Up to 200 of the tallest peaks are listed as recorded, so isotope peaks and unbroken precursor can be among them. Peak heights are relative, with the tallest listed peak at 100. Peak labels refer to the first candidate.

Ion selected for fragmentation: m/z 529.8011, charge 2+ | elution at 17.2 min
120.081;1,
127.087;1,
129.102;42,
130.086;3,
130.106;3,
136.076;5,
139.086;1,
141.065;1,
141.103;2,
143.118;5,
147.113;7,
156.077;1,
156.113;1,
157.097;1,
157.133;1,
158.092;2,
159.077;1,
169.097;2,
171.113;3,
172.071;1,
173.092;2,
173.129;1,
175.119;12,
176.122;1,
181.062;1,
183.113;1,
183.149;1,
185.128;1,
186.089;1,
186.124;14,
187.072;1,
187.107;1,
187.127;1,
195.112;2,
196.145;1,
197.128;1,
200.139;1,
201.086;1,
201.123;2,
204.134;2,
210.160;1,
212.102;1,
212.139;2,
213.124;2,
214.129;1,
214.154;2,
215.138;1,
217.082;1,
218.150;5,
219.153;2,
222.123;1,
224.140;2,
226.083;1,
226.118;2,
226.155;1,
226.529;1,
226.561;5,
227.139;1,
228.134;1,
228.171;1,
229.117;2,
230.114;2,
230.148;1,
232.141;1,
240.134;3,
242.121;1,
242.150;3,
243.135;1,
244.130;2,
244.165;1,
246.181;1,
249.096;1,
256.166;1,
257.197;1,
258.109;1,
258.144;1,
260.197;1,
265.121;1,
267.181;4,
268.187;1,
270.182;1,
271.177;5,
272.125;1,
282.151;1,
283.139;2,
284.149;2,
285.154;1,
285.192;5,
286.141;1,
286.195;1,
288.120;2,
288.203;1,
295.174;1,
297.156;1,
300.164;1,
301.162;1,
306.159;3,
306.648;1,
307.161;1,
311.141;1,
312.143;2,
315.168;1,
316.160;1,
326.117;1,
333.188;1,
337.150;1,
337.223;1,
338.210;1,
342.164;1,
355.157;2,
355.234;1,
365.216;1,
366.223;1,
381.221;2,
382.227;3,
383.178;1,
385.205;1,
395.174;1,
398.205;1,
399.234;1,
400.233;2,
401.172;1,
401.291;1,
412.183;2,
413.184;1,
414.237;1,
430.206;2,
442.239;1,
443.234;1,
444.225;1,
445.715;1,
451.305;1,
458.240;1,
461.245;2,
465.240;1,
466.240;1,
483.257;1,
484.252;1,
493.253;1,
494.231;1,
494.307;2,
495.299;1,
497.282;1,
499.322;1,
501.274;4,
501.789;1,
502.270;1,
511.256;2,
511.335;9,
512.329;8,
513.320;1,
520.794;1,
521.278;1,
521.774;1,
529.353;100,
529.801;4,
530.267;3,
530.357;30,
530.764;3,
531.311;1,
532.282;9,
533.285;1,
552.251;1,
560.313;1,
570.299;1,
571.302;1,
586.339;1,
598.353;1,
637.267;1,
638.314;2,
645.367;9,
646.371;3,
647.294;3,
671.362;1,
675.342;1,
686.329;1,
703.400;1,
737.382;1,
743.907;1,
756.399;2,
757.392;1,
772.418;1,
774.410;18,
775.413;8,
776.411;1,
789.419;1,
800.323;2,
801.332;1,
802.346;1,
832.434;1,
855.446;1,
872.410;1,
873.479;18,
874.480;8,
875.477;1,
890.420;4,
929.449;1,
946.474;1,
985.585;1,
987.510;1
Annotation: 175.119 y1 | 232.141 y2 | 333.188 y3 | 461.245 y4 | 532.282 y5 | 645.367 y6 | 774.410 y7 | 873.479 y8 | 186.124 b2 | 285.192 b3 | 414.237 b4 | 598.353 b6 | 158.092 y1-NH3 | 214.129 y2-H2O | 316.160 y3-NH3 | 443.234 y4-H2O | 756.399 y7-H2O | 169.097 b2-NH3 | 267.181 b3-H2O | 257.197 a3 | 520.794 precursor-H2O 2+ | 529.801 precursor 2+ | 176.122 y1 M+1 | 187.127 b2 M+1 | 268.187 b3-H2O M+1 | 286.195 b3 M+1 | 533.285 y5 M+1 | 646.371 y6 M+1 | 775.413 y7 M+1 | 776.411 y7 M+2 | 874.480 y8 M+1 | 875.477 y8 M+2
Call: GKVELAQTGR 99%
Elemental formula: C44H79N15O15 | Mass error: -0.3 ppm | Bonds covered: 8 of 9 | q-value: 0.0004 | Organism: Fervidobacterium pennivorans | Neutral mass: 1057.588 Da | Order not fixed by the main ion series: G1-K2

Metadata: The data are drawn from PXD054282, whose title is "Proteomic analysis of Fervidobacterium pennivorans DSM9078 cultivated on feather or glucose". Source organism: Fervidobacterium pennivorans DSM 9078. The study asks which enzymes the thermophilic anaerobe Fervidobacterium pennivorans DSM 9078 uses to degrade chicken feather keratin. Cells were grown with feather or glucose as the sole carbon source, and both the cellular proteome and the exoproteome were analysed by label-free shotgun proteomics. Conditions of this sample: strain: DSM 9078; genome: CP003260. Proteins were subjected to digestion with trypsin. The experiment used Orbitrap Exploris 480 as its mass spectrometer.